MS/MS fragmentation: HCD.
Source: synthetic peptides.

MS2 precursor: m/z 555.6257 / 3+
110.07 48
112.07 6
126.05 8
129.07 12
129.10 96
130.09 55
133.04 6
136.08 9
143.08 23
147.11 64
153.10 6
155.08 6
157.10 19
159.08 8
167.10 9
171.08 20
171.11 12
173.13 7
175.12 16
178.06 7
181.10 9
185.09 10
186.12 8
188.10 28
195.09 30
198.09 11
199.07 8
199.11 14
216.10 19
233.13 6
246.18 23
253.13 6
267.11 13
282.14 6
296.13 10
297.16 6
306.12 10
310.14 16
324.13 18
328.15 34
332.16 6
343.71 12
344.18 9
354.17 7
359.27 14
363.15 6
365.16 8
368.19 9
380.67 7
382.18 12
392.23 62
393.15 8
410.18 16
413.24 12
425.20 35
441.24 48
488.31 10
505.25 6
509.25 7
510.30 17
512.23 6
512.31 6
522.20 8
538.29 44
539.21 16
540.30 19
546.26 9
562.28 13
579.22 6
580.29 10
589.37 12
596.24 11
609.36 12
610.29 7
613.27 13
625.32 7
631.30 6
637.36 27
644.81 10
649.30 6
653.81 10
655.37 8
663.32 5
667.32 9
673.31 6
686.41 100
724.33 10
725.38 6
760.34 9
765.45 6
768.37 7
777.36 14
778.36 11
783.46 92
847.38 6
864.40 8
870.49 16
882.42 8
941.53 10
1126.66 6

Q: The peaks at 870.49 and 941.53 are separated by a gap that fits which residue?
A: That is a gap of 71.04, so it matches alanine (A) (residue mass 71.04).

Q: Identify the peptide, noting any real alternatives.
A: NTGHEGKASPPTELVK (0.99)

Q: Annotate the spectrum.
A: 147.11 is y1, 246.18 is y2, 359.27 is y3, 686.41 is y6, 343.71 is y6 2+, 783.46 is y7, 392.23 is y7 2+, 870.49 is y8, 941.53 is y9, 216.10 is b2, 410.18 is b4, 596.24 is b6, 724.33 is b7, 653.81 is b13 2+, 129.10 is y1-H2O, 130.09 is y1-NH3, 765.45 is y7-H2O, 198.09 is b2-H2O, 199.07 is b2-NH3, 393.15 is b4-NH3, 522.20 is b5-NH3, 579.22 is b6-NH3, 777.36 is b8-H2O, 778.36 is b8-NH3, 864.40 is b9-H2O, 644.81 is b13-H2O 2+, 188.10 is a2, 382.18 is a4, 157.10 is SP-CO internal, 159.08 is TG internal, 171.11 is PT-CO internal, 181.10 is PT-H2O internal, 185.09 is SP internal, 186.12 is GK internal, 195.09 is GH internal, 199.11 is PT internal, 267.11 is HE internal, 282.14 is SPP internal, 306.12 is GHE-H2O internal, 310.14 is PTE-H2O internal, 324.13 is GHE internal, 328.15 is PTE internal, 425.20 is PPTE internal, 441.24 is PTEL internal, 538.29 is PPTEL internal, 540.30 is PTELV internal, 637.36 is PPTELV internal, 110.07 is immonium H